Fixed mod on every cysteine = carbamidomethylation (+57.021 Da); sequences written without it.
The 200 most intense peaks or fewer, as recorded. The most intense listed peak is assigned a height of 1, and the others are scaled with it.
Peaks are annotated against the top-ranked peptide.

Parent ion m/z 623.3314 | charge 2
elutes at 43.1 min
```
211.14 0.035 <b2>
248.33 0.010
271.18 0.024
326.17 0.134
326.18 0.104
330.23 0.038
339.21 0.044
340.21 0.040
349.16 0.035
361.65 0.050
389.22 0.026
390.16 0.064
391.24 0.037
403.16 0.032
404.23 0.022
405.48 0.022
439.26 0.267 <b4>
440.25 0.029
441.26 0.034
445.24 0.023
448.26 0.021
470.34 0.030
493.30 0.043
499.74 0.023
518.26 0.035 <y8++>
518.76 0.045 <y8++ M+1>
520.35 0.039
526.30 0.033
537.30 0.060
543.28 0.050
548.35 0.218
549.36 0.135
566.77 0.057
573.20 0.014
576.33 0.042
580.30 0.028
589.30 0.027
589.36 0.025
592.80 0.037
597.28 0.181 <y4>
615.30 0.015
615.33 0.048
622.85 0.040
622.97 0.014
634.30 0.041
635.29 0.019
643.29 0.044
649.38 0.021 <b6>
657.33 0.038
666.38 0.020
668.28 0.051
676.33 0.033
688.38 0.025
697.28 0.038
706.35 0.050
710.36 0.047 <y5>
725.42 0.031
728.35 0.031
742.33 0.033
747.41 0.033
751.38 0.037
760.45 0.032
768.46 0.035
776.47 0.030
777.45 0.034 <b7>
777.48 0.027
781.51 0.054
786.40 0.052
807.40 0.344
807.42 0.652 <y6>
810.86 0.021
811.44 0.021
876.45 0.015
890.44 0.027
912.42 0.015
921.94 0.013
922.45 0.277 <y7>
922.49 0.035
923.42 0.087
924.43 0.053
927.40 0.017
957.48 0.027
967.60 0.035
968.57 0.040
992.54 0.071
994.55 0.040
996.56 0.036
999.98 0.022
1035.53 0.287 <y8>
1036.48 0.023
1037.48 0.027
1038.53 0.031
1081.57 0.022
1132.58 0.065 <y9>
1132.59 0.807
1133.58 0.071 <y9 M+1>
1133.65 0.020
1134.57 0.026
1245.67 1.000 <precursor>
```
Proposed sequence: LPLDPIQMYR
Confidence in the match: highly likely
PTMs: none | Order not fixed by the main ion series: M8-R10

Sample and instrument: The sample originates from Caulobacter vibrioides NA1000. Conditions of this sample: strain: NA1000; medium: PYE. The protein sample was treated with trypsin for digestion. The data come from timsTOF Pro.